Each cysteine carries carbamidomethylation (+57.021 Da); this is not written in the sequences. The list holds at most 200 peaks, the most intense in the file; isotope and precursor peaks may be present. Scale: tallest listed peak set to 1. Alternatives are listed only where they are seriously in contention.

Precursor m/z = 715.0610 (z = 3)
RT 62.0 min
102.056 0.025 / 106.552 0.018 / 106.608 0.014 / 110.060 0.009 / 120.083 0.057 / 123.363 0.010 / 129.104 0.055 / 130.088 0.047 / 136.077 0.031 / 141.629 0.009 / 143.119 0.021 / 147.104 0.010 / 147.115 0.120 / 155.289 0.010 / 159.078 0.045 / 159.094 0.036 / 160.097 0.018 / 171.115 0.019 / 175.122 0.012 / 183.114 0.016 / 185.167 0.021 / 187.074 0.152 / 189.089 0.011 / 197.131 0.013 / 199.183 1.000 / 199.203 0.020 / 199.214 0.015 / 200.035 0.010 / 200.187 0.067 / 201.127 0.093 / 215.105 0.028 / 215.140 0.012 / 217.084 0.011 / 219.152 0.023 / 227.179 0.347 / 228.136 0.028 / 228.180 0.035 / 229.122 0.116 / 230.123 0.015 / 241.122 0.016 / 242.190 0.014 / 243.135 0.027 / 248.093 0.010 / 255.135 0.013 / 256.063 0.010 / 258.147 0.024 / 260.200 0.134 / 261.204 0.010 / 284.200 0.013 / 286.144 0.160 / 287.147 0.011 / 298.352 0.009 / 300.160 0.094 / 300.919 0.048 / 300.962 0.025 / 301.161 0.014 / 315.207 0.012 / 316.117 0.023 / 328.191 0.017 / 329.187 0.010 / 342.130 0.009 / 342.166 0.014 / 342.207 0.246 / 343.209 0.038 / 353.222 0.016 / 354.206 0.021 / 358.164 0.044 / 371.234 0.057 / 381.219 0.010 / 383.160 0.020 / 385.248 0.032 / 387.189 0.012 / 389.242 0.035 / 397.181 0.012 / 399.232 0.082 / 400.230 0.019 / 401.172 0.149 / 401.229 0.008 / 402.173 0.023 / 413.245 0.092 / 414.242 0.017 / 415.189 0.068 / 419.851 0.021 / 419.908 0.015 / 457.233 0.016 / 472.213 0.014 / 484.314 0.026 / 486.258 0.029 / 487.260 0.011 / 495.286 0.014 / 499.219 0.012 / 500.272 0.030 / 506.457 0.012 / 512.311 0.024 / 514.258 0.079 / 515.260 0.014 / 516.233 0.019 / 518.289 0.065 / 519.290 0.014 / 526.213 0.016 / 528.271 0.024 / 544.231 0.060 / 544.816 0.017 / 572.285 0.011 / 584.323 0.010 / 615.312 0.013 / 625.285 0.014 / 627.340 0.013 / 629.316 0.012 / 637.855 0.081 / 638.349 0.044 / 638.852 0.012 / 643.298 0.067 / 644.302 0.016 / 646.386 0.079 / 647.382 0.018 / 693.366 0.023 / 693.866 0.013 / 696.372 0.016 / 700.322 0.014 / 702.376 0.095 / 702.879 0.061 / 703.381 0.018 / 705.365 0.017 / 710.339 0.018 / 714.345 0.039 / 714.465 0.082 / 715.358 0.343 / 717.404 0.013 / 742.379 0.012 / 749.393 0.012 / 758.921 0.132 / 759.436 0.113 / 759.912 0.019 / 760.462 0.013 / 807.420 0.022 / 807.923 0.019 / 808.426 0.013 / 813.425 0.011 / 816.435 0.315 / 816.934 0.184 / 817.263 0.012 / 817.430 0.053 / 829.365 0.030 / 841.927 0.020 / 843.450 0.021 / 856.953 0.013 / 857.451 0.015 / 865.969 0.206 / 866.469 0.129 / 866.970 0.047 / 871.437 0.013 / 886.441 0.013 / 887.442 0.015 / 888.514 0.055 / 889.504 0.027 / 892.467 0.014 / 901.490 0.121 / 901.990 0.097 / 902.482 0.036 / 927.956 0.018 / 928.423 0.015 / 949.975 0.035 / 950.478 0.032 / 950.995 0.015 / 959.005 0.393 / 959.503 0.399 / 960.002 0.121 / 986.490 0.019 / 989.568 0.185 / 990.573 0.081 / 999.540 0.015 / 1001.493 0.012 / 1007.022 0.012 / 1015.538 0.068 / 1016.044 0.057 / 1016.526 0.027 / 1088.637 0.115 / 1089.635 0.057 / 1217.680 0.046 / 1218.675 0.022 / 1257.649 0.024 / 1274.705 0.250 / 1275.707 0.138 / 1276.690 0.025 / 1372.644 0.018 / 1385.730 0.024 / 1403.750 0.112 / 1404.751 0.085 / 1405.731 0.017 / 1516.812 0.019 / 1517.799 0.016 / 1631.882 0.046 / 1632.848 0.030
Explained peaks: y1 147.115, y2 260.200, y3 389.242, y4 518.289, y5 646.386, y7 888.514, y8 989.568, y8(2+) 495.286, y9 1088.637, y9(2+) 544.816, y10 1217.680, y11 1274.705, y11(2+) 637.855, y12 1403.750, y12(2+) 702.376, y13(2+) 758.921, y14(2+) 816.435, y15(2+) 865.969, y16(2+) 901.490, y17(2+) 959.005, y18(2+) 1015.538, b2 227.179, b3 342.207, b4 413.245, b5 512.311, b6 627.340, y1-H2O 129.104, y1-NH3 130.088, y2-H2O 242.190, y3-H2O 371.234, y4-H2O 500.272, y12-H2O 1385.730, y12-H2O(2+) 693.366, y14-H2O(2+) 807.420, y15-H2O(2+) 856.953, y15-NH3(2+) 857.451, y18-NH3(2+) 1007.022, a2 199.183, a4 385.248, int(AV-CO) 143.119, int(DA-CO) 159.078, int(AV) 171.115, int(VT-H2O) 183.114, int(DA) 187.074, int(VT) 201.127, int(VD) 215.105, int(LE-CO) 215.140, int(LD) 229.122, int(LE) 243.135, int(KE) 258.147, int(DAV) 286.144, int(LDA) 300.160, int(EGE) 316.117, int(VDL) 328.191, int(DLE) 358.164, int(LDAV) 399.232, int(DAVD) 401.172, int(DLEG) 415.189, int(VDLE) 457.233, immonium E 102.056, b2 13C 228.180, y2 13C 261.204, int(DAV) 13C 287.147, int(LDA) 13C 301.161, b3 13C 343.209, int(DAVD) 13C 402.173, y4 13C 519.290, y12-H2O(2+) 13C 693.866, y12(2+) 13C 702.879, y12(2+) 13C2 703.381, y14-H2O(2+) 13C 807.923, y14-H2O(2+) 13C2 808.426, y14(2+) 13C 816.934, y14(2+) 13C2 817.430, y15(2+) 13C 866.469, y15(2+) 13C2 866.970, y16(2+) 13C 901.990, y17(2+) 13C 959.503, y17(2+) 13C2 960.002, y8 13C 990.573, y18(2+) 13C 1016.044, y9 13C 1089.635, y10 13C 1218.675, y11 13C 1275.707, y12 13C 1404.751
Putative peptide: LLDAVDLEGEVTELKEELK (secure)
Mods: none | Molecular formula: C94H159N21O35 | Calculated mass: 2142.1307 Da | Bonds covered: 17 of 18 | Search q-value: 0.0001 | Species: Brochothrix thermosphacta

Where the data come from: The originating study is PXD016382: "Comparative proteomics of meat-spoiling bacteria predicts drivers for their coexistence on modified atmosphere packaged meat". Proteins were subjected to digestion with trypsin. Which instrument and fragmentation? Q Exactive HF-X and HCD.